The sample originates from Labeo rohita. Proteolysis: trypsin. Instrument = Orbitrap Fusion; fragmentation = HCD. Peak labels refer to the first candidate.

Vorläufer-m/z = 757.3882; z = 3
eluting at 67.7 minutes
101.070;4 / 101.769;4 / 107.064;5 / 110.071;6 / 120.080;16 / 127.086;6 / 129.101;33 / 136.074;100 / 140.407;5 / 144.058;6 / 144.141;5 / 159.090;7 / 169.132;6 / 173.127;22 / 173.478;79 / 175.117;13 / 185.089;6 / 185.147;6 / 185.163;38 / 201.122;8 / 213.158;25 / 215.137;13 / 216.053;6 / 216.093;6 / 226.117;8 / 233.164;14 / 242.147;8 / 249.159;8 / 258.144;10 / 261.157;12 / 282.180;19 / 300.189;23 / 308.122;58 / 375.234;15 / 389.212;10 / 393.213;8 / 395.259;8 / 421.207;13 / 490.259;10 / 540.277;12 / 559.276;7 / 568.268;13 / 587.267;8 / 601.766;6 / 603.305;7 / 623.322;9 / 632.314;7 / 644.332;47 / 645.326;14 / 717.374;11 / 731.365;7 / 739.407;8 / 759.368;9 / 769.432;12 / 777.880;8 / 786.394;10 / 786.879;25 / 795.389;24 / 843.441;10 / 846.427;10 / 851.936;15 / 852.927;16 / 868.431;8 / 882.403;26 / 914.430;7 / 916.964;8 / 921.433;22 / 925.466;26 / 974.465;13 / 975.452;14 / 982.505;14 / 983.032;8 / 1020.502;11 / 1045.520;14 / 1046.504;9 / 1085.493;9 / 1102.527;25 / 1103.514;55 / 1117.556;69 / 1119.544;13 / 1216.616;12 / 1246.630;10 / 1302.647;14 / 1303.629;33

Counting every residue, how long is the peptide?
20 residues.

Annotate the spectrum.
[(175.117, "y1+"), (375.234, "y3+"), (490.259, "y4+"), (644.332, "y6+"), (921.433, "y8+"), (1020.502, "y9+"), (1117.556, "y10+"), (559.276, "y10++"), (623.322, "y11++"), (731.365, "y13++"), (795.389, "y14++"), (851.936, "y15++"), (925.466, "y16++"), (308.122, "b3+"), (421.207, "b4+"), (568.268, "b5+"), (786.394, "y14-H2O++"), (786.879, "y14-NH3++"), (916.964, "y16-NH3++"), (393.213, "a4+"), (540.277, "a5+"), (101.070, "immonium Q"), (120.080, "immonium F"), (136.074, "immonium Y")]

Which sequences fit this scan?
SGYIFIQTDKPVYNPGDTVR (prob. 0.99)
Probably co-isolated: LVSIGAEEIVDGNAK/2 at m/z 757.91, with b2+ 213.158, b3+ 300.189, y4+ 389.212, y6+ 603.305, y9+ 974.465, y11+ 1102.527, y13+ 1302.647